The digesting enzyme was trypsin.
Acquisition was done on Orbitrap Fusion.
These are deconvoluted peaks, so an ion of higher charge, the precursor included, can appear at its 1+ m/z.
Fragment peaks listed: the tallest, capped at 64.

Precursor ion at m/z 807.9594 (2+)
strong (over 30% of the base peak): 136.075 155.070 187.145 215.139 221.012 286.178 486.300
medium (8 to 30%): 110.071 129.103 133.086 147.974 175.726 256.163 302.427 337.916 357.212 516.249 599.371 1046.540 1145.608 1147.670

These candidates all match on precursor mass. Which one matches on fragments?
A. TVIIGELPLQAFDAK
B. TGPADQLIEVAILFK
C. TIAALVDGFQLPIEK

C (TIAALVDGFQLPIEK). Count the b and y ions that match: 0 for A, 0 for B and 7 for C.

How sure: very high
Ions assigned:
- y1-H2O, 129.103
- a2, 187.145
- b2, 215.139
- int. IAA, 256.163
- b3, 286.178
- b4, 357.212
- y4, 486.300
- y5, 599.371
- y9, 1046.540
- y10, 1145.608